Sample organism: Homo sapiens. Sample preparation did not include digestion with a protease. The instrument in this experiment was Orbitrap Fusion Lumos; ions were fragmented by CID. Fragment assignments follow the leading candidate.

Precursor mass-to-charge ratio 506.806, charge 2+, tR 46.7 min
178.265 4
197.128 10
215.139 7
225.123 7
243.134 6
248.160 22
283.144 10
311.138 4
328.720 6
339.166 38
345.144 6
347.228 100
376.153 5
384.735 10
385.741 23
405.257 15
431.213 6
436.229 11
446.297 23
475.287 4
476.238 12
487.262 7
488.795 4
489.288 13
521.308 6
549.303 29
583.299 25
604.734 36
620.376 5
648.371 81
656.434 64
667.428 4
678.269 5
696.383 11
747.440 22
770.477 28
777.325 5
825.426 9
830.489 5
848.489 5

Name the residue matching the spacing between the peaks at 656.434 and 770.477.
The gap equals 114.043 and corresponds to asparagine (N), which has a residue mass of 114.043.

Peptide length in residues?
The peptide has 9 residues.

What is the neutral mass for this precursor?
It comes to 1011.597 Da, via (m/z − 1.00728) × 2.

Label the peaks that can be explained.
248.160: y2, 347.228: y3, 446.297: y4, 656.434: y6, 328.720: y6 2+, 770.477: y7, 385.741: y7 2+, 243.134: b2, 225.123: b2-H2O, 339.166: b3-H2O, 549.303: b5-H2O, 648.371: b6-H2O, 747.440: b7-H2O, 848.489: b8-H2O, 215.139: a2

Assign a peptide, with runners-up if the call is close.
EINPLVVTK (99%)

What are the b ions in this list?
b2.